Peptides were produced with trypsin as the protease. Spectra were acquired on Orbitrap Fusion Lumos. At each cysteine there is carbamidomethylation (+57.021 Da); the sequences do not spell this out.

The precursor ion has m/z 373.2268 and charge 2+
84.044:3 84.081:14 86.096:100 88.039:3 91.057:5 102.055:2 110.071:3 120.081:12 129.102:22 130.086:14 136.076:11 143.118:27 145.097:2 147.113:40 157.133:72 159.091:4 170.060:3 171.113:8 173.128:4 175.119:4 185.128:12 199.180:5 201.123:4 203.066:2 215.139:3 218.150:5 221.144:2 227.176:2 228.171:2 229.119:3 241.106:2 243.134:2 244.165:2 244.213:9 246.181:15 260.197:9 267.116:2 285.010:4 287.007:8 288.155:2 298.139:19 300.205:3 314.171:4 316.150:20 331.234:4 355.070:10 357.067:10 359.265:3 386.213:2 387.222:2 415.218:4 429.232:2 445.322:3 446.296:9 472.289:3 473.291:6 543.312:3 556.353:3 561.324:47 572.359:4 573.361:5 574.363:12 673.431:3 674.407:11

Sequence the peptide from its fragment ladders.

The precursor is at m/z 373.2268, its charge is 2+, and its neutral mass is 744.439 Da.

y series | from C-terminus | start H2O + H+ (19.018):
y1 147.113: +128.095 = K
y2 246.181: +99.068 = V
y3 359.265: +113.084 = L/I
y4 446.296: +87.031 = S
y5 561.324: +115.028 = D
y6 674.407: +113.083 = L/I
From the last y ion to the whole peptide (MH+): 71.04 = A

Peptide: ALDSLVK | calculated mass: 744.438 Da. Telling L from I takes more than these masses.

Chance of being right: 99%
Fragment annotation:
84.081  immonium K-17
86.096  immonium L/I
88.039  immonium D
129.102  y1-18
130.086  y1-17
147.113  y1
157.133  a2
173.128  internal-SL-28
185.128  b2
201.123  internal-SL
203.066  internal-DS
215.139  y4-17^2+
228.171  y2-18
229.119  internal-LD
246.181  y2
298.139  internal-LDS-18
316.150  internal-LDS
359.265  y3
415.218  internal-DSLV
429.232  internal-LDSL
446.296  y4
543.312  y5-18
561.324  y5
674.407  y6